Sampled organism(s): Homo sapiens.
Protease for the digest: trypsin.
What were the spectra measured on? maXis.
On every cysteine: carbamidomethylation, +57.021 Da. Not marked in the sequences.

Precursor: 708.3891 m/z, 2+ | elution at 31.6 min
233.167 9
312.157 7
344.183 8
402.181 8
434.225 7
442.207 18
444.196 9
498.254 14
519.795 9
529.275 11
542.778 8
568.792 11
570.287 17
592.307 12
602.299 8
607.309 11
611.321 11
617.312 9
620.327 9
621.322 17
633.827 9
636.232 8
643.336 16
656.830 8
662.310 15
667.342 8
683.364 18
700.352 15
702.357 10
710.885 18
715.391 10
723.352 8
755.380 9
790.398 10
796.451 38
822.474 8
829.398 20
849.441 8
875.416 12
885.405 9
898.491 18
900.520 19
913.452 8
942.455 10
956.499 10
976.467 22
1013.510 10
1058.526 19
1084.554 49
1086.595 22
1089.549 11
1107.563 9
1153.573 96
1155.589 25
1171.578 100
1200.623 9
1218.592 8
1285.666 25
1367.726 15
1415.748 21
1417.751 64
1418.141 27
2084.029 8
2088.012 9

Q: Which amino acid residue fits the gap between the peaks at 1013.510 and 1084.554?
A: The gap amounts to 71.044; the matching residue is alanine (A) at residue mass 71.037.

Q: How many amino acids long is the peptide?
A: Length: 13 residues.

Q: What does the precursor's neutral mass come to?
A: Using (m/z − 1.00728) × 2, the mass is 1414.764 Da.

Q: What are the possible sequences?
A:
* KSPQELLCGASLI | probable

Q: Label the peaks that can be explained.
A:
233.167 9 ?
312.157 7 ?
344.183 8 ?
402.181 8 int. LCGA
434.225 7 ?
442.207 18 ?
444.196 9 ?
498.254 14 b9-H2O(2+)
519.795 9 ?
529.275 11 ?
542.778 8 b10(2+)
568.792 11 ?
570.287 17 b5
592.307 12 ?
602.299 8 y6-H2O
607.309 11 ?
611.321 11 ?
617.312 9 ?
620.327 9 ?
621.322 17 ?
633.827 9 b12-H2O(2+)
636.232 8 ?
643.336 16 ?
656.830 8 ?
662.310 15 ?
667.342 8 ?
683.364 18 b6
700.352 15 ?
702.357 10 ?
710.885 18 ?
715.391 10 y7-H2O
723.352 8 ?
755.380 9 ?
790.398 10 ?
796.451 38 b7
822.474 8 ?
829.398 20 ?
849.441 8 ?
875.416 12 ?
885.405 9 ?
898.491 18 ?
900.520 19 ?
913.452 8 ?
942.455 10 ?
956.499 10 b8
976.467 22 ?
1013.510 10 b9
1058.526 19 ?
1084.554 49 b10
1086.595 22 ?
1089.549 11 ?
1107.563 9 ?
1153.573 96 b11-H2O
1155.589 25 ?
1171.578 100 b11
1200.623 9 y11
1218.592 8 ?
1285.666 25 ?
1367.726 15 ?
1415.748 21 p
1417.751 64 ?
1418.141 27 ?
2084.029 8 ?
2088.012 9 ?

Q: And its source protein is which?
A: Prothrombin (F2, P00734), residues 384 to 396 (shared; other genes: 1).

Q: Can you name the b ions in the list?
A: b5, b6, b7, b8, b9, b10 and b11.